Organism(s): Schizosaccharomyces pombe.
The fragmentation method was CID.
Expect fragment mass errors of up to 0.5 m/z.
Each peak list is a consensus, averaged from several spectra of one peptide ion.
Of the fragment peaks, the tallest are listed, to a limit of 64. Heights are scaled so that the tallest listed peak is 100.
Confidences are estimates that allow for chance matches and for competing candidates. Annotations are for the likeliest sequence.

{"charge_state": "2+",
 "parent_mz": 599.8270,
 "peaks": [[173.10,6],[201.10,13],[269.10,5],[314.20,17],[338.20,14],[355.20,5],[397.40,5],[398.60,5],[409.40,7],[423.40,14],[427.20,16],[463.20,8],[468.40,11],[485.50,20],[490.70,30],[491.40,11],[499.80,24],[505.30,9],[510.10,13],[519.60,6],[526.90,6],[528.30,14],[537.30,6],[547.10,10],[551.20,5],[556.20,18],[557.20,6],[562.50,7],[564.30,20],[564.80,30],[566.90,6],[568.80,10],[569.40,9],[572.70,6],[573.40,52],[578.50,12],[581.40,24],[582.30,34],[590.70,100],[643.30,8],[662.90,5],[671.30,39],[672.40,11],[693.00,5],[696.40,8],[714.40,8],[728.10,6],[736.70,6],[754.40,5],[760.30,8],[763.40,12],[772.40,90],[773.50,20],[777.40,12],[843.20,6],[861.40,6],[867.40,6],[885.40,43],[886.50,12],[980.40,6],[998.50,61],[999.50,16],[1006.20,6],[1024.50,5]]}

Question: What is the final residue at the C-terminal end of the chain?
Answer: Arginine [R].

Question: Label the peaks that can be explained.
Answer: 338.20 [y2 +YR], 556.20 [y4 +AF], 671.30 [y5 +D], 772.40 [y6 +T], 885.40 [y7 +L], 998.50 [y8 +L], 499.80 [y8++], 201.10 [b2 +SI], 314.20 [b3 +L], 427.20 [b4 +L], 528.30 [b5 +T], 643.30 [b6 +D], 714.40 [b7 +A], 861.40 [b8 +F], 1024.50 [b9 +Y], 754.40 [y6-H2O], 867.40 [y7-H2O], 980.40 [y8-H2O], 490.70 [y8-H2O++], 409.40 [b4-H2O], 696.40 [b7-H2O], 173.10 [a2], 590.70 [prec-H2O++], 557.20 [y4 isotope], 672.40 [y5 isotope], 773.50 [y6 isotope], 886.50 [y7 isotope], 999.50 [y8 isotope]

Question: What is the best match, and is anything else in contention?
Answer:
* SILLTDAFYR, probability 99%

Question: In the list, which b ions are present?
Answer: b2, b3, b4, b5, b6, b7, b8 and b9.

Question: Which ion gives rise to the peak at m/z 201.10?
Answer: m/z 201.10 is b2: the first 2 residues (SI), charge 1+.